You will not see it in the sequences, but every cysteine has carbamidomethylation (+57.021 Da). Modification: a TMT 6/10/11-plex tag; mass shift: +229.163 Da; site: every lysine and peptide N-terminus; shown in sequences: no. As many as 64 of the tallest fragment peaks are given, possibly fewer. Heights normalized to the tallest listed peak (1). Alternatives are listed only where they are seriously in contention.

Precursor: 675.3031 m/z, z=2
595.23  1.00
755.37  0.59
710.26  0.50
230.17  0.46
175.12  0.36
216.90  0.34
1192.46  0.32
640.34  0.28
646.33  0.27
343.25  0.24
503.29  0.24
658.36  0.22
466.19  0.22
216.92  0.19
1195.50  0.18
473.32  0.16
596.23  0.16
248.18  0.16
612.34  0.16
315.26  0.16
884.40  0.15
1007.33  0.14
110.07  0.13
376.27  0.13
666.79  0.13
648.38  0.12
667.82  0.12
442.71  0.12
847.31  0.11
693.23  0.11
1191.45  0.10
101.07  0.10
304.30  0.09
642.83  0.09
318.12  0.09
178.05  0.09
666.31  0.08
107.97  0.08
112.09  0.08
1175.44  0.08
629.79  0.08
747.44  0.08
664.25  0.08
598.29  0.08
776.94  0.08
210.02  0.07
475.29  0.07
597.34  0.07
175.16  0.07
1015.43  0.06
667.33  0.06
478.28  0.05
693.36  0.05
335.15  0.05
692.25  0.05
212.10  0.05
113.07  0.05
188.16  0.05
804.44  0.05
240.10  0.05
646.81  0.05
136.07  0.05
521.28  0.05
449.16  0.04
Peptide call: LCHN(deam)EMCR
Confidence: 0.99
Modifications: deamidation on N4
Chemical formula: C50[13C]4H89N16[15N]O17S3
Calculated mass: 1348.5889 Da
Precursor error: +2.0 ppm
Bonds covered: 7 of 7
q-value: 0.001
Species: Rattus norvegicus
Observed mass: 1348.592 Da
Annotation:
110.07: imm H
112.09: imm R-17
175.12: y1
230.17: whole tag
315.26: a1
318.12: y2-17
335.15: y2
343.25: b1
442.71: b5^2+
449.16: y3-17
466.19: y3
475.29: a2
503.29: b2
595.23: y4
612.34: a3
640.34: b3
666.79: precursor-17^2+
692.25: y5-18
693.23: y5-17
710.26: y5
755.37: b4
847.31: y6
884.40: b5
1007.33: y7

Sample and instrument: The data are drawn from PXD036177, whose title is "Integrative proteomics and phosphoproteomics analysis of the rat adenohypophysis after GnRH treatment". Source species: Rattus norvegicus. Sample conditions: material: adenohypophysis; multiplexed conditions: negative control and GnRH (gonadorelin) treated. The protease here was trypsin. Mass spectrometer: Q Exactive HF. Fragmentation method: HCD.